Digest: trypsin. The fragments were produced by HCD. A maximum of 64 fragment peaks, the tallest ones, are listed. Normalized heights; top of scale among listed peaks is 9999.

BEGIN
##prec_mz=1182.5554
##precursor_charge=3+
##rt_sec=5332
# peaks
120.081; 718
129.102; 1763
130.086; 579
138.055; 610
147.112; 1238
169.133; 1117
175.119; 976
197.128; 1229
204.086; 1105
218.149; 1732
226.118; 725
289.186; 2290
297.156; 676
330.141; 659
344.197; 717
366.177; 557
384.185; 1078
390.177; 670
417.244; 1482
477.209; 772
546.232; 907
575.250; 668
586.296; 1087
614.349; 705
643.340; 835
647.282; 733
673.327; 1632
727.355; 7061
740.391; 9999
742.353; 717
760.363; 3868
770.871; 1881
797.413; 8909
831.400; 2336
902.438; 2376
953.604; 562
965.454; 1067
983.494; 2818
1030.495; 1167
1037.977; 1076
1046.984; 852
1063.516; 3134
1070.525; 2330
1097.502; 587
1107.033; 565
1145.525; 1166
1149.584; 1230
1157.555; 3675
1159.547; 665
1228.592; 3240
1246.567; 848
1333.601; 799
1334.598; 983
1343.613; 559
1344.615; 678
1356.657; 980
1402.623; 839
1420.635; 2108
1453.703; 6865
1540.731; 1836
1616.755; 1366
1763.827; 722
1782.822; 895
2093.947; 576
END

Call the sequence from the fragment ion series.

A precursor at m/z 1182.5554 with charge 3+ means a neutral mass of 3544.644 Da.

y series, C-terminal end first, starting from the mass of water plus a proton (19.018):
y1 147.112: +128.094 = K
y2 218.149: +71.037 = A
y3 289.186: +71.037 = A
y4 417.244: +128.058 = Q
y6 643.340: +226.096 = possibly E + P
y7 740.391: +97.051 = P
y8 797.413: +57.022 = G
y9 983.494: +186.081 = W
y10 1070.525: +87.031 = S
y11 1157.555: +87.030 = S
y12 1228.592: +71.037 = A
y 1356.657: +128.065 = possibly Q, or A + G
y 1453.703: +97.046 = P
y 1540.731: +87.028 = S
y 1782.822: +242.091 = possibly N + Q
Last y ion to whole peptide (MH+): 1762.83 = unidentified residues

For the b series, read from the N-terminus and start from a proton (1.007):
b 546.232: +545.225 = unidentified residues
b 647.282: +101.050 = T
b 760.363: +113.081 = L/I
b 831.400: +71.037 = A
b 902.438: +71.038 = A
b 1030.495: +128.057 = Q
b 1145.525: +115.030 = D
b 1246.567: +101.042 = T
b 1333.601: +87.034 = S
b 1420.635: +87.034 = S
b 1616.755: +196.120 = possibly P + V
b 1763.827: +147.072 = F

Sequence with mass gaps: <gap 545.225>TLAAQDTSS<gap 196.120>F<gap 242.091>SP<gap 128.065>ASSWGP<gap 226.096>QAAK. Each L may be isoleucine.

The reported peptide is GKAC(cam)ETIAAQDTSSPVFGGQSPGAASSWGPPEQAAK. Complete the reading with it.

The gap of 545.225 is GKAC(cam)E, calculated 545.227.
The gap of 196.120 is PV, calculated 196.121.
The gap of 242.091 is GGQ, calculated 242.102.
The gap of 128.065 is GA, calculated 128.059.
The gap of 226.096 is PE, calculated 226.095.
The peptide's calculated mass is 3544.653 Da.

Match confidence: confident, 99%
Identified fragments: b3-18(2+) = 120.081 | y1-18 = 129.102 | y1-17 = 130.086 | y1 = 147.112 | internal-PV-28 = 169.133 | internal-PV = 197.128 | y2 = 218.149 | internal-PGA = 226.118 | y3 = 289.186 | internal-PGAA = 297.156 | internal-GGQS = 330.141 | internal-PVF = 344.197 | internal-PGAAS = 384.185 | internal-FGGQ = 390.177 | y4 = 417.244 | b5 = 546.232 | internal-PVFGGQ = 586.296 | y6 = 643.340 | b6 = 647.282 | y15(2+) = 727.355 | y7 = 740.391 | b7-18 = 742.353 | b7 = 760.363 | y16(2+) = 770.871 | y8 = 797.413 | b8 = 831.400 | b9 = 902.438 | y20(2+) = 965.454 | y9 = 983.494 | b10 = 1030.495 | b21-18(2+) = 1037.977 | b21(2+) = 1046.984 | y22(2+) = 1063.516 | y10 = 1070.525 | y23(2+) = 1107.033 | b11 = 1145.525 | y11 = 1157.555 | y12 = 1228.592 | b12 = 1246.567 | b13 = 1333.601 | b13 13C = 1334.598 | y14 = 1356.657 | b14-18 = 1402.623 | b14 = 1420.635 | y15 = 1453.703 | y16 = 1540.731 | b16 = 1616.755 | b17 = 1763.827 | y19 = 1782.822